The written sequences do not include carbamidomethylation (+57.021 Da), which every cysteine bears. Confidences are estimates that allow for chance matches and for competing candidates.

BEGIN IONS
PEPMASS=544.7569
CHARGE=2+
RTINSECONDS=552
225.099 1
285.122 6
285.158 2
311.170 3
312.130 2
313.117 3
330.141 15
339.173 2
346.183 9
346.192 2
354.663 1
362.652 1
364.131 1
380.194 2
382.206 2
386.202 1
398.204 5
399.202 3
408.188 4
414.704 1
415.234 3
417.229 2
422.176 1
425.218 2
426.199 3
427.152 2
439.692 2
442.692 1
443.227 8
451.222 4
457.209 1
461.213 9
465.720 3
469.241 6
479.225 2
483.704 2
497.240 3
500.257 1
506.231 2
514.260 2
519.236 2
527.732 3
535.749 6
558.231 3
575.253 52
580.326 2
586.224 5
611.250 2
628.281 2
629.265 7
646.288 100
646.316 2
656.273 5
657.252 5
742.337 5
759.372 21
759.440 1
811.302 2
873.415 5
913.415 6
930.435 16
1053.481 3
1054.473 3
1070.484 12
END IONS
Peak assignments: y3 +NGR = 346.183, y4 +D = 461.213, y5 +N = 575.253, y6 +A = 646.288, y7 +L = 759.372, y7^2 = 380.194, y8 +N = 873.415, y9 +G = 930.435, y9^2 = 465.720, b4 = 330.141, b5 +L = 443.227, b6 +A = 514.260, y5-17 = 558.231, y6-18 = 628.281, y6-17 = 629.265, y9-17 = 913.415, y9-17^2 = 457.209, b4-18 = 312.130, b4-17 = 313.117, b5-18 = 425.218, b5-17 = 426.199, b6-17 = 497.240, precursor-18^2 = 535.749, internal GNL = 285.158
Match: SAGNLANDNGR - 0.99
Monoisotopic mass: 1087.5006 Da
Mass error: -1.3 ppm
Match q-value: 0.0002
Order not fixed by the main ion series: S1-A2, N9-R11

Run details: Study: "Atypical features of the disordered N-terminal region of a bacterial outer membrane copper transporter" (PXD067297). The sample was taken from Caulobacter vibrioides NA1000. Peptides were produced with trypsin as the protease. Data were collected on timsTOF Pro.